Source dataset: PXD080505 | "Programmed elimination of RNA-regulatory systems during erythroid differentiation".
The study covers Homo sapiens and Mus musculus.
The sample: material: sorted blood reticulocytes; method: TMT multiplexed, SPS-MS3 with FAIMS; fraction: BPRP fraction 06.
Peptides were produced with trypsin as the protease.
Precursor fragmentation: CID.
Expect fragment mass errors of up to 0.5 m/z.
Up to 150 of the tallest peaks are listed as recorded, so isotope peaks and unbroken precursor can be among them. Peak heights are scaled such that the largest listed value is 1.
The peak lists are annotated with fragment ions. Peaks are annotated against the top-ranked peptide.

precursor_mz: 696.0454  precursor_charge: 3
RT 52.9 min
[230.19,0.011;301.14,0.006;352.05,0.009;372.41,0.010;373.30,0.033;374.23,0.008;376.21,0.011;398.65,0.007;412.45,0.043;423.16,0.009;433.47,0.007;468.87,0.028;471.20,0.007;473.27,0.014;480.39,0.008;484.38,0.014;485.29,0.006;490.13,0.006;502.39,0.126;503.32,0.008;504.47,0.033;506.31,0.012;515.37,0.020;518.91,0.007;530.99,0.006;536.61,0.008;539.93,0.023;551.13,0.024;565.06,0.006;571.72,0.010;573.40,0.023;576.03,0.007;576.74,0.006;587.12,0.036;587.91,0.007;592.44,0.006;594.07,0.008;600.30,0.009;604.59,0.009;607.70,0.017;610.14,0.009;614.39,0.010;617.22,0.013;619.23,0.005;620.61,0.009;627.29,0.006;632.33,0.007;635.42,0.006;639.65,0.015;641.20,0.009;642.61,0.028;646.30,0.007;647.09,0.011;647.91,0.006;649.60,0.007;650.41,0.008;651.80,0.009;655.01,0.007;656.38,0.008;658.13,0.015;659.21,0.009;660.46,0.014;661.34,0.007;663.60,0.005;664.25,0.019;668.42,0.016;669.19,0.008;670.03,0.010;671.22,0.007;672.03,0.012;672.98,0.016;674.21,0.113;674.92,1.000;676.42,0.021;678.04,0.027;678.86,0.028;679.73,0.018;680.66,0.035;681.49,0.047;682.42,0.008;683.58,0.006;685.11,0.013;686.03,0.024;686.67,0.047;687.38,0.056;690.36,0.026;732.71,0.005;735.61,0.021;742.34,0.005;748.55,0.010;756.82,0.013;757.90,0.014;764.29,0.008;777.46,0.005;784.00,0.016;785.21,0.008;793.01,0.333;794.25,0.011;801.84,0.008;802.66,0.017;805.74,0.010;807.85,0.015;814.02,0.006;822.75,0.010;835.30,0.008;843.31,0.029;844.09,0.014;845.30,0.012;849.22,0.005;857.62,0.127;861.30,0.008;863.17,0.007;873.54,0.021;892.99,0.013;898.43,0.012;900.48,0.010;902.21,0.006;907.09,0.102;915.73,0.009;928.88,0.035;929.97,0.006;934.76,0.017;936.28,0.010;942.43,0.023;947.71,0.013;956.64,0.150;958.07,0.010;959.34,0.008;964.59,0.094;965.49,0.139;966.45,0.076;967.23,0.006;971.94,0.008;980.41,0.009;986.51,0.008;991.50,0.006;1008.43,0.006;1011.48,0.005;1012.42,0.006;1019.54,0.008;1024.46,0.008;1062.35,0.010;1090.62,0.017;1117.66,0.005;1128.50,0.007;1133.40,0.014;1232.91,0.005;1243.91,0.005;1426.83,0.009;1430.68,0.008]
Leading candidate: none found
Observed mass: 2085.114 Da